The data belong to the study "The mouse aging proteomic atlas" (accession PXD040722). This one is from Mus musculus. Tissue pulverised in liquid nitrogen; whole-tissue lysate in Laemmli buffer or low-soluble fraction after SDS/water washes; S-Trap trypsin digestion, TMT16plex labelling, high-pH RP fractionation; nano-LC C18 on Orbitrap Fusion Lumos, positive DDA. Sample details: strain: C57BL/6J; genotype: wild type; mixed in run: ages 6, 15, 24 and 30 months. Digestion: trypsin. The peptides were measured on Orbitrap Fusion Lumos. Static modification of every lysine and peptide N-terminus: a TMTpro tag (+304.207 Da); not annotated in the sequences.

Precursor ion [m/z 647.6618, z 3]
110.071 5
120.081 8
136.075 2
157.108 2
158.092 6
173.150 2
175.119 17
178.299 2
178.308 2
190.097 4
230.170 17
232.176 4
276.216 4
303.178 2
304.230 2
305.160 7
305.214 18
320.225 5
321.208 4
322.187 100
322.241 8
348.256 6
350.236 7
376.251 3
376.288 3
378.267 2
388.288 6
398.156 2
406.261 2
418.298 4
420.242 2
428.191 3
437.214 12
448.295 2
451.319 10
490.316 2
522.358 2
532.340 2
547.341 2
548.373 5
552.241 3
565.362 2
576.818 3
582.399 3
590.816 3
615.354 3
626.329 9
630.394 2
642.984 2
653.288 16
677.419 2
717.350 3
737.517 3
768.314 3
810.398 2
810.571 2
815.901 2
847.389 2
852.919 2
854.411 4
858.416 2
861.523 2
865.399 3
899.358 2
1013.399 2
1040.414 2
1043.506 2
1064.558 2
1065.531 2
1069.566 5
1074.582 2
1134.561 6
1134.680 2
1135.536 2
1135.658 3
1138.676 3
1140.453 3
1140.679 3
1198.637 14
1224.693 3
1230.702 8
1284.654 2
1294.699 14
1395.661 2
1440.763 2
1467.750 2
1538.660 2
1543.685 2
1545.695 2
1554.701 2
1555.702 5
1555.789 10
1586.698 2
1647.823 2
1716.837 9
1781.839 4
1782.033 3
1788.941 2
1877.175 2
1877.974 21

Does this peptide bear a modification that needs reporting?
Yes. Modification entry: oxidation on M4.

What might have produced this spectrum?
KTGM(+15.99)MDTDDFR
P(correct): 0.95
Other contenders: nothing close

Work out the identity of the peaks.
y1 +R at 175.12, y2 +F at 322.19, y3 +D at 437.21, y4 +D at 552.24, y5 +T at 653.29, y6 +D at 768.31, y7 +M at 899.36, b1 +K at 737.52, b3++ +TG at 448.30, b9++ at 810.40, y1-H2O at 157.11, y1-NH3 at 158.09, y2-NH3 at 305.16, b6-CH4SO at 1224.69, b8-CH4SO at 1440.76, b9-CH4SO at 1555.79, a2 at 810.57, precursor-CH4SO+++ at 626.33, imm(F) at 120.08, tag ion at 305.21

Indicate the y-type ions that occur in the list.
y1, y2, y3, y4, y5, y6 and y7.

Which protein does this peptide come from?
F-actin cross-linking protein (Actn1, A1BN54), residues 762 to 772.

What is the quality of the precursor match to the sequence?
The calculated m/z comes out at 647.6616, for an error of +0.4 ppm.

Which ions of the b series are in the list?
b1, b3 and b9.